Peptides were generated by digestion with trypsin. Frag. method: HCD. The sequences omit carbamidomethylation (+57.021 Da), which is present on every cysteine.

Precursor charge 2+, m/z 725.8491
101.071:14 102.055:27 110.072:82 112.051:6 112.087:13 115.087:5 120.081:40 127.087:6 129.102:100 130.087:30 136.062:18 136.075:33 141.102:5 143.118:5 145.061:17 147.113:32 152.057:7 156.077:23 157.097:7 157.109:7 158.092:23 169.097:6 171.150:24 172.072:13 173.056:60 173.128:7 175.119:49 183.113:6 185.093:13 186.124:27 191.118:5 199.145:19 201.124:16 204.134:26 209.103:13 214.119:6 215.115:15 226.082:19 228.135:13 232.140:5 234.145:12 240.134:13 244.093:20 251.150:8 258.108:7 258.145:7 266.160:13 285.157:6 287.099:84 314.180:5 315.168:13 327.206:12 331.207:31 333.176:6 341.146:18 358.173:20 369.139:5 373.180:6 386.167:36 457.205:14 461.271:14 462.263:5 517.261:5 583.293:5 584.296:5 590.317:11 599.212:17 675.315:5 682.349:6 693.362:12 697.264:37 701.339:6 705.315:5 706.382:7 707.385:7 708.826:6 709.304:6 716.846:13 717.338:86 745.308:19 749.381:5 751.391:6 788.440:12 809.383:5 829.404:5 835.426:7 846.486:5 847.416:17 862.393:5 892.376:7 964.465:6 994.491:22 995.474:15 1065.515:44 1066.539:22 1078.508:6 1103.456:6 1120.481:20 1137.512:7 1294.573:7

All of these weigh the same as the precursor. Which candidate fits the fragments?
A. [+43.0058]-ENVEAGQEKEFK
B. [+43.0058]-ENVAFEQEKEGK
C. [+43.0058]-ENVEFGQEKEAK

[+43.0058]-ENVAFEQEKEGK, option B. Count the b and y ions that match: 5 for A, 12 for B and 5 for C.

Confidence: 0.90
Peak assignments:
- imm(Q), 101.071
- imm(E), 102.055
- imm(F), 120.081
- y1-H2O, 129.102
- y1-NH3, 130.087
- a1, 145.061
- y1, 147.113
- b1, 173.056
- y2-H2O, 186.124
- y2, 204.134
- internal NVA, 285.157
- b2, 287.099
- y3-H2O, 315.168
- y3, 333.176
- a3, 358.173
- b3-NH3, 369.139
- b3, 386.167
- b4, 457.205
- y4, 461.271
- y5, 590.317
- y6-NH3, 701.339
- parent-H2O++, 716.846
- parent-NH3++, 717.338
- y7-H2O, 829.404
- y7, 847.416
- y8, 994.491
- y9, 1065.515